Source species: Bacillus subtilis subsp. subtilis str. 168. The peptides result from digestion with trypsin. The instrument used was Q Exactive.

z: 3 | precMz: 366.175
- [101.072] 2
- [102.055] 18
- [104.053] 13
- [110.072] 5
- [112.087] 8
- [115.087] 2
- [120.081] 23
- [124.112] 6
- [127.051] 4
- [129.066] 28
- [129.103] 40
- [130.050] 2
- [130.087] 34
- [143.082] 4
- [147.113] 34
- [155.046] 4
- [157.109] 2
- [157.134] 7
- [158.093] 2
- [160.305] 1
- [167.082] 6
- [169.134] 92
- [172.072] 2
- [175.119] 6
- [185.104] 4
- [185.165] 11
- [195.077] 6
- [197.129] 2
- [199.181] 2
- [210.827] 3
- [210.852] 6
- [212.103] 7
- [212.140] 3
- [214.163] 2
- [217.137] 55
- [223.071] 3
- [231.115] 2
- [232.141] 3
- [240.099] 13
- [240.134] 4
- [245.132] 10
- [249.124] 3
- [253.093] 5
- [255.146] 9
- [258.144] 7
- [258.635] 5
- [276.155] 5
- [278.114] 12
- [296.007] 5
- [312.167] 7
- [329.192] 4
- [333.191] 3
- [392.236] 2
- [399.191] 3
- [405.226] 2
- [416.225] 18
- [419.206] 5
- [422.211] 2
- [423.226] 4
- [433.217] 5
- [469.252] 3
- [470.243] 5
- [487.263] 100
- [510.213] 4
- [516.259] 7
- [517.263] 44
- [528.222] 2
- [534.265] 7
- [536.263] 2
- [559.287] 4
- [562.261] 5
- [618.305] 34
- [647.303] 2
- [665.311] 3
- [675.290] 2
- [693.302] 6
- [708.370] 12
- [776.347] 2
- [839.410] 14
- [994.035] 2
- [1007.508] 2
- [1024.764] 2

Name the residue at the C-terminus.
K = lysine.

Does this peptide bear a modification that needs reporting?
No modification to report.

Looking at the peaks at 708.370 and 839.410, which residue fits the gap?
The separation is 131.040, consistent with methionine (M) at residue mass 131.040.

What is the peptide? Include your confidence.
EQMREFEK (high, 99%)

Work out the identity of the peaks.
101.072	Q immonium
102.055	a1
104.053	M immonium
112.087	R-NH3 immonium
120.081	F immonium
129.103	y1-H2O
130.087	y1-NH3
147.113	y1
240.099	b2-H2O
258.144	y2-H2O
276.155	y2
423.226	y3
528.222	b4-NH3
562.261	int(REFE)
708.370	y5
839.410	y6

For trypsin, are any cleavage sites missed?
1 in total, after R4.

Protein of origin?
Protein translocase subunit SecA (secA, P28366), residues 706 to 713.

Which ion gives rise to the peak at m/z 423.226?
m/z 423.226 represents y3, namely the last 3 residues (FEK), charge 1+.

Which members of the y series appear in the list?
y1, y2, y3, y5 and y6.